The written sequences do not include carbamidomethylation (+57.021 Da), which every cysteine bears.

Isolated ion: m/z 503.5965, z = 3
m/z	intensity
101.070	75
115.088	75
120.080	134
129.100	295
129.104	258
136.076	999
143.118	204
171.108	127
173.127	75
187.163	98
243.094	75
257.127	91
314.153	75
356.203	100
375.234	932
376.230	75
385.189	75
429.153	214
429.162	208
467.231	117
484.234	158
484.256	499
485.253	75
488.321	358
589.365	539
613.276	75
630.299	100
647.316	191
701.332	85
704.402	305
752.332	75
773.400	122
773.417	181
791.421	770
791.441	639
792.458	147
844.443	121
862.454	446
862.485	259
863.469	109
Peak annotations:
101.070: Q immonium
136.076: Y immonium
143.118: a2
171.108: b2
257.127: internal-AAN
356.203: b4
375.234: y3
385.189: internal-AANQ
467.231: b5-NH3
484.256: b5
485.253: b5 isotope
488.321: y4
589.365: y5
630.299: b6-NH3
647.316: b6
701.332: b7-NH3
704.402: y6
773.417: y7-H2O
791.421: y7
844.443: y8-H2O
862.454: y8
863.469: y8 isotope
Assignment: VAANQYASDTISLR, very high
Elemental formula: C64H105N19O23; Theoretical neutral mass: 1507.7631 Da; Share of listed intensity explained: 68%; Backbone bonds with an ion: 9 of 13; Residues the ladder does not order: V1-A2, A3-N4, S12-R14

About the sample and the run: Taxon: Vitis vinifera. Experimental condition: material: leaf apoplastic fluid; extract: apoplastic proteins, methanol/ammonium acetate precipitated, in-gel trypsin digest. Proteins were digested with trypsin. The peptides were measured on TripleTOF 6600.